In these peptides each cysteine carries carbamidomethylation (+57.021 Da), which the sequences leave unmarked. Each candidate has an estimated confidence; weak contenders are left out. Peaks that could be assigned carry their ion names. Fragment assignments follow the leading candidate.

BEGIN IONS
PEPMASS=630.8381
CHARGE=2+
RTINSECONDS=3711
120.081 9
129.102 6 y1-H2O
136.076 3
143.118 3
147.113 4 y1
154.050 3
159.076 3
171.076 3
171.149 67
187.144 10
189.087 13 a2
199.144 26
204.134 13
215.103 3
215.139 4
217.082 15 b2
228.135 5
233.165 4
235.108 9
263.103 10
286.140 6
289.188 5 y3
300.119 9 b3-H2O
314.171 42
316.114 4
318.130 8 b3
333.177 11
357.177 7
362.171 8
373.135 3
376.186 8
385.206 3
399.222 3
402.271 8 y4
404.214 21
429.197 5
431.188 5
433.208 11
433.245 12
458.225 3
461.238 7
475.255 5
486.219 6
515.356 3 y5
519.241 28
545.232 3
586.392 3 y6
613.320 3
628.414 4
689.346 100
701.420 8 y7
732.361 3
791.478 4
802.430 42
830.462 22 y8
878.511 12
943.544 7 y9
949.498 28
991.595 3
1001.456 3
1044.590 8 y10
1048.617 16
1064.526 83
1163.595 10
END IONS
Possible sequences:
* SETIEDAILAAK: 0.90
Molecular formula: C54H93N13O21
Monoisotopic mass: 1259.6609 Da
Precursor error: +0.6 ppm
Explained intensity: 15%
Precursor neutral mass: 1259.662 Da
Residues the ladder does not order: S1-E2
Another precursor seems to contribute: VVDFIGIDAEGK (2+), giving b2 199.144, y2 204.134, b3 314.171, y3 333.177, y4 404.214, b4 461.238, y5 519.241, y7 689.346, y8 802.430, y9 949.498, y10 1064.526, y11 1163.595

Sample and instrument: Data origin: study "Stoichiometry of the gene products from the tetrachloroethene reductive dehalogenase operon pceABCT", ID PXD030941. Proteolysis was carried out with trypsin. Analysis was carried out on Orbitrap Exploris 480.